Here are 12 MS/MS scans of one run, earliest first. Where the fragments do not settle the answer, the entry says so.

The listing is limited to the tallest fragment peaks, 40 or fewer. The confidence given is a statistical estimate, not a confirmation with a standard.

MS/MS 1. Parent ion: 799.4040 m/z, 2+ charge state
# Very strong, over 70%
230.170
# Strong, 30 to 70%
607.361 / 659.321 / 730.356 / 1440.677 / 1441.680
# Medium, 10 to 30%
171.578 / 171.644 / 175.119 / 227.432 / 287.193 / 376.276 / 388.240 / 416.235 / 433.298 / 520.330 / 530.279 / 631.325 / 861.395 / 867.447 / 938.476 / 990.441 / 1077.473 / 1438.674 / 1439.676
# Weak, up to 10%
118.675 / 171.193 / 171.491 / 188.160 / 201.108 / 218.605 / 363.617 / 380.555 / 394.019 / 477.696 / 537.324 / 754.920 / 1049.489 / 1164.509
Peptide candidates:
1) [TMT6plex]-GENEAMESSGK[TMT6plex] with an M+1 precursor (0.99)
Marked peaks: 230.170 (cleaved tag), 287.193 (b1), 376.276 (y1), 388.240 (a2), 416.235 (b2), 433.298 (y2), 520.330 (y3), 530.279 (b3), 607.361 (y4), 631.325 (a4), 659.321 (b4), 730.356 (b5), 861.395 (b6), 867.447 (y6), 938.476 (y7), 990.441 (b7), 1077.473 (b8), 1164.509 (b9)

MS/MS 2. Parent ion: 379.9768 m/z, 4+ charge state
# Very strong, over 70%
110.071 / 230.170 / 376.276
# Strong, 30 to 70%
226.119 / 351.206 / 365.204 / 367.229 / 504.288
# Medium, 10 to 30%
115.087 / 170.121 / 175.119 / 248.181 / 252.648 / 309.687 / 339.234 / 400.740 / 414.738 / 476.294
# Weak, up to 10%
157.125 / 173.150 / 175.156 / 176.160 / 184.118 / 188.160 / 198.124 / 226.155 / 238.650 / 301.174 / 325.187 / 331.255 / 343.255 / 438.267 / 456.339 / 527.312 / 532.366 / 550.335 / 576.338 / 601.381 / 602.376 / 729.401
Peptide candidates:
1) [TMT6plex]-HHPQVLS[Dehydrated]MK[TMT6plex] (0.85)
2) something unlisted (0.15)
Marked peaks: 110.071 (imm H), 184.118 (b1^2+), 198.124 (internal PQ-28), 226.119 (internal PQ), 230.170 (cleaved tag), 252.648 (b2^2+), 301.174 (b3^2+), 325.187 (internal PQV), 339.234 (a1), 365.204 (b4^2+), 367.229 (b1), 376.276 (y1), 414.738 (b5^2+), 476.294 (a2), 504.288 (b2), 576.338 (y3), 729.401 (b4)

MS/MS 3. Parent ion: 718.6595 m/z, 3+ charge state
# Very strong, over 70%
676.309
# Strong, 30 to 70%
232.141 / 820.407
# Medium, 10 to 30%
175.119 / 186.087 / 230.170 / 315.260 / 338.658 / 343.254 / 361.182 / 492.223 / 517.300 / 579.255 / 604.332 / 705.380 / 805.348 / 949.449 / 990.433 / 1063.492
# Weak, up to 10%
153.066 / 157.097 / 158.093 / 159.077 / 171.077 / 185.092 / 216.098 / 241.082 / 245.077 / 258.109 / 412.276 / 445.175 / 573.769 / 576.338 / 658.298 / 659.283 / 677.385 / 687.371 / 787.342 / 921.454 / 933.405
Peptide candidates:
1) [+229.1629]-IC[+71.0371]STDENTGQEPSMEGR (0.90)
Marked peaks: 157.097 (internal PS-28), 158.093 (y1-17), 159.077 (internal TG), 175.119 (y1), 185.092 (internal PS), 186.087 (internal GQ), 216.098 (internal NT), 230.170 (cleaved tag), 232.141 (y2), 245.077 (internal DE), 258.109 (internal QE), 315.260 (a1), 338.658 (y6^2+), 343.254 (b1), 361.182 (y3), 445.175 (internal EPSM), 492.223 (y4), 517.300 (b2), 576.338 (a3), 579.255 (y5), 604.332 (b3), 658.298 (y6-18), 659.283 (y6-17), 676.309 (y6), 677.385 (a4), 687.371 (b4-18), 705.380 (b4), 787.342 (y7-18), 805.348 (y7), 820.407 (b5), 921.454 (a6), 933.405 (y8), 949.449 (b6), 990.433 (y9), 1063.492 (b7)

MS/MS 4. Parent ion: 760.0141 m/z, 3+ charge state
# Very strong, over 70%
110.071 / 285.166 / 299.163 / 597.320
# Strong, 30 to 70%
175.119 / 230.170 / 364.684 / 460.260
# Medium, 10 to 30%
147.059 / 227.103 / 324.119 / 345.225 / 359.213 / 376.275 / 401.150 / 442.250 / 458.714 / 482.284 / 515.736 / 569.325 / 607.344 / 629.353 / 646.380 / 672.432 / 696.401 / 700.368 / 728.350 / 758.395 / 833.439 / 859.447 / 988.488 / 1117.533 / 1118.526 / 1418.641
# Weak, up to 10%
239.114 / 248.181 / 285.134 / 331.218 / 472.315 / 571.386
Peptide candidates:
1) [TMT6plex]-ETHMMGNEEETEFHGLR with an M+2 precursor (0.95)
Marked peaks: 110.071 (imm H), 175.119 (y1), 230.170 (cleaved tag), 239.114 (internal TH), 285.134 (internal FH), 299.163 (b3^2+), 331.218 (a1), 345.225 (y3), 359.213 (b1), 364.684 (b4^2+), 442.250 (b2-18), 458.714 (b6^2+), 460.260 (b2), 482.284 (y4), 515.736 (b7^2+), 569.325 (a3), 597.320 (b3), 629.353 (y5), 758.395 (y6), 859.447 (y7), 988.488 (y8), 1117.533 (y9), 1118.526 (y9 M+1)

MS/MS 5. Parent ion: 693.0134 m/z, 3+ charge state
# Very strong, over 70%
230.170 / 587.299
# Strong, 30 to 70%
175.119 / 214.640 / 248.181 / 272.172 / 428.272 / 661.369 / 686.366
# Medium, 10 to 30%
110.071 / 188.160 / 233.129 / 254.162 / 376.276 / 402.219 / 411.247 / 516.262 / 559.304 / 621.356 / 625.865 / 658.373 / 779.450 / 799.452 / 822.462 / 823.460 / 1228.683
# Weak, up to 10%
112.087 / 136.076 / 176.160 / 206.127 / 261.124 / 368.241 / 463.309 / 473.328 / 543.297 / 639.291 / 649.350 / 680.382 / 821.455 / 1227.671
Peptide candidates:
1) [TMT6plex]-GDNAVIPYETDEDPRR with an M+1 precursor (0.99)
Marked peaks: 112.087 (imm R-17), 136.076 (imm Y), 175.119 (y1), 206.127 (y3-17^2+), 214.640 (y3^2+), 230.170 (cleaved tag), 233.129 (internal PY-28), 254.162 (internal PR), 261.124 (internal PY), 402.219 (b2), 411.247 (y3-17), 428.272 (y3), 516.262 (b3), 543.297 (y4), 559.304 (a4), 587.299 (b4), 639.291 (y10^2+), 658.373 (a5), 686.366 (b5), 799.452 (b6)

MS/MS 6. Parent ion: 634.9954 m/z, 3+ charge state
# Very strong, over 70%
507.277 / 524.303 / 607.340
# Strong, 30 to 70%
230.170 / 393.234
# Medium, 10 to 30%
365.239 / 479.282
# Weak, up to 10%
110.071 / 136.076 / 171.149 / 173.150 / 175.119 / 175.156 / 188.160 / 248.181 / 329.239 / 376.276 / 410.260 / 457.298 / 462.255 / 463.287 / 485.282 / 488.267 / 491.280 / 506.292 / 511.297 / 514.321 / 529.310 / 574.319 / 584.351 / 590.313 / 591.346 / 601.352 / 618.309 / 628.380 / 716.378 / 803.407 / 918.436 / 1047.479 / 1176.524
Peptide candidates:
1) [TMT6plex]-VQGSDSDEEVVVATT[Dehydrated]R (0.20)
2) [TMT6plex]-VQGSDSDEEVVVAT[Dehydrated]TR (0.20)
3) something unlisted (0.60)
The fragments leave the site open.
Marked peaks for the leading candidate: 175.119 (y1), 230.170 (cleaved tag), 329.239 (b1), 457.298 (b2), 511.297 (y5-18), 514.321 (b3), 529.310 (y5), 601.352 (b4), 628.380 (y6), 716.378 (b5), 803.407 (b6), 918.436 (b7), 1047.479 (b8), 1176.524 (b9)

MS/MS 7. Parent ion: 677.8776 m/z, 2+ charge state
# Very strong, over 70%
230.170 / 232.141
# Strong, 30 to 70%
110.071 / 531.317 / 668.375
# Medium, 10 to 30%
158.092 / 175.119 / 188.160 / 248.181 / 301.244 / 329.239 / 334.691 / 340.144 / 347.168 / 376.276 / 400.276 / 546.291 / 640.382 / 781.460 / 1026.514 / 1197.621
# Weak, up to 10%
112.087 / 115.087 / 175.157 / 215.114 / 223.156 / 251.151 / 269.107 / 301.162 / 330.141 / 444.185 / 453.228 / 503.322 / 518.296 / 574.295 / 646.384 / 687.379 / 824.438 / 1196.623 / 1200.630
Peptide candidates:
1) [TMT6plex]-VAMHILNN[Deamidated]GR (0.99)
Marked peaks: 110.071 (imm H), 112.087 (imm R-17), 158.092 (y1-17), 175.119 (y1), 215.114 (y2-17), 223.156 (internal HI-28), 230.170 (cleaved tag), 232.141 (y2), 251.151 (internal HI), 269.107 (internal MH), 301.244 (a1), 329.239 (b1), 330.141 (y3-17), 340.144 (internal AMH), 347.168 (y3), 400.276 (b2), 444.185 (y4-17), 453.228 (internal AMHI), 503.322 (a3), 531.317 (b3), 574.295 (y5), 640.382 (a4), 668.375 (b4), 687.379 (y6), 781.460 (b5), 824.438 (y7), 1026.514 (y9)

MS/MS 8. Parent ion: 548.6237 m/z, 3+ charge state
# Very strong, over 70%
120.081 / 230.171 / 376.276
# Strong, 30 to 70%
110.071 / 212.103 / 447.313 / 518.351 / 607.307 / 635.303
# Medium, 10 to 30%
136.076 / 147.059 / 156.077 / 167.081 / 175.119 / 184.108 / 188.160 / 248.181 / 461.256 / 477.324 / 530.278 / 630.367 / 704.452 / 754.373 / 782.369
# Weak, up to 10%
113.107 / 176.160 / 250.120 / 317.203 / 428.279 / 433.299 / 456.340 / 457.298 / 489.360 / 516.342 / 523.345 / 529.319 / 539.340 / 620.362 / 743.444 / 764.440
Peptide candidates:
1) [+229.1629]-SSGC[+71.0371]FPNMAAK[+229.1629] with an M+2 precursor (0.90)
Marked peaks: 120.081 (imm F), 230.171 (cleaved tag), 317.203 (b1), 376.276 (y1), 447.313 (y2), 461.256 (b3), 518.351 (y3), 607.307 (a4), 635.303 (b4), 754.373 (a5), 782.369 (b5)

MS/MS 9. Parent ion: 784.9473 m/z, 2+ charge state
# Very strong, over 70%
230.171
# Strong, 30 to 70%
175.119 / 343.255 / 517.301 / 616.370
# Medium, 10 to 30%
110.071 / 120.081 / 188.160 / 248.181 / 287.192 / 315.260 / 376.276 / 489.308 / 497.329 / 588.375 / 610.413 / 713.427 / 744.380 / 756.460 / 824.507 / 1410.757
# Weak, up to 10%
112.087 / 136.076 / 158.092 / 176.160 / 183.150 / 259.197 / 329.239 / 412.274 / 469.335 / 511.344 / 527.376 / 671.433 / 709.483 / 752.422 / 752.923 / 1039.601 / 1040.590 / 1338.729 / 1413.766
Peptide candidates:
1) [TMT6plex]-GPILVDTGGPWAR with an M+1 precursor (0.99)
Marked peaks: 112.087 (imm R-17), 158.092 (y1-17), 175.119 (y1), 230.171 (cleaved tag), 259.197 (a1), 287.192 (b1), 469.335 (a3), 497.329 (b3), 610.413 (b4), 709.483 (b5), 744.380 (y7), 824.507 (b6), 1039.601 (b9)

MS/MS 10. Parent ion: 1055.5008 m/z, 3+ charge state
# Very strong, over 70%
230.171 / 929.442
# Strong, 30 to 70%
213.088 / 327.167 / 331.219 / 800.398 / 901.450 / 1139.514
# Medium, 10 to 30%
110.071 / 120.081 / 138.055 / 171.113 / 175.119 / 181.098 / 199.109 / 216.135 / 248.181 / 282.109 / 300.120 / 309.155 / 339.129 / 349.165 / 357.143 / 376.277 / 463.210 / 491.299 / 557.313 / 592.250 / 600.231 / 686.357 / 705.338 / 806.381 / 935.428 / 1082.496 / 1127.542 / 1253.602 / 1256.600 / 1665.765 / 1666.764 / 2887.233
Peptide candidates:
1) [+229.1629]-TPEENEPTQLEGGPDSLGFETLENC[+71.0371]R with an M+2 precursor (0.85)
2) something unlisted (0.15)
Marked peaks: 120.081 (imm F), 171.113 (internal LG), 175.119 (y1), 181.098 (internal PT-18), 199.109 (internal PT), 213.088 (internal PD), 230.171 (cleaved tag), 282.109 (internal PDS-18), 300.120 (internal PDS), 309.155 (internal PTQ-18), 327.167 (internal PTQ), 331.219 (b1), 349.165 (y2), 357.143 (internal GPDS), 463.210 (y3), 557.313 (b3), 592.250 (y4), 686.357 (b4), 705.338 (y5), 800.398 (b5), 806.381 (y6), 901.450 (a6), 929.442 (b6), 935.428 (y7), 1082.496 (y8), 1127.542 (b8), 1139.514 (y9), 1665.765 (y15), 1666.764 (y15 M+1)

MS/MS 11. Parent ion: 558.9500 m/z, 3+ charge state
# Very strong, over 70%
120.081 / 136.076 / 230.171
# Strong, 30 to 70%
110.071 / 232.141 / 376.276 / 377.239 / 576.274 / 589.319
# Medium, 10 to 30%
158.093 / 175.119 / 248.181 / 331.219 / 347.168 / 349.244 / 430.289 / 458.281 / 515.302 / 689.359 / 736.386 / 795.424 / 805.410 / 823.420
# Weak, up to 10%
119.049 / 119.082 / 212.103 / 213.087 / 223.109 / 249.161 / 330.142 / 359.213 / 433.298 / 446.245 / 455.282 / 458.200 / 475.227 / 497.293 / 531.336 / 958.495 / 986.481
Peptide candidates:
1) [TMT6plex]-FPDFSYITQN[Deamidated]GR (0.99)
Marked peaks: 120.081 (imm F), 136.076 (imm Y), 158.093 (y1-17), 175.119 (y1), 213.087 (internal PD), 230.171 (cleaved tag), 232.141 (y2), 330.142 (y3-17), 347.168 (y3), 349.244 (a1), 377.239 (b1), 458.200 (y4-17), 475.227 (y4), 576.274 (y5), 589.319 (b3), 689.359 (y6), 736.386 (b4), 795.424 (a5), 805.410 (b5-18), 823.420 (b5), 986.481 (b6)

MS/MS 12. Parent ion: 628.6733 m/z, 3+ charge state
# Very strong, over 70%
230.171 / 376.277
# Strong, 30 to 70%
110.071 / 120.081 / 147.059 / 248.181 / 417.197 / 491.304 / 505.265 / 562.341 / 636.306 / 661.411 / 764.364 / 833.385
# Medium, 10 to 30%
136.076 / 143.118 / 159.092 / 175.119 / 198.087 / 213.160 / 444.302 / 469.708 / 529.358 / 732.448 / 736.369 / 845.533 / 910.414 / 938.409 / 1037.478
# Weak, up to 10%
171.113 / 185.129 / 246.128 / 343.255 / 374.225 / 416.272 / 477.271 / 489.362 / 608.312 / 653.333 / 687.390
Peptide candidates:
1) [+229.1629]-SGMMQC[+71.0371]VIAVADK[+229.1629] with an M+2 precursor (0.90)
Marked peaks: 143.118 (internal AV-28), 171.113 (internal AV), 185.129 (internal IA), 213.160 (internal VI), 230.171 (cleaved tag), 374.225 (b2), 376.277 (y1), 477.271 (a3), 491.304 (y2), 505.265 (b3), 562.341 (y3), 608.312 (a4), 636.306 (b4), 661.411 (y4), 732.448 (y5), 736.369 (a5), 764.364 (b5), 845.533 (y6), 910.414 (a6), 938.409 (b6), 1037.478 (b7)

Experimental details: The sample under study is from Homo sapiens. Conditions of this sample: strain: HUDEP2; material: cells; mixed conditions: wild type and HBB knockout. The proteins had been digested by trypsin. Mass spectrometer LTQ Orbitrap, fragmentation HCD.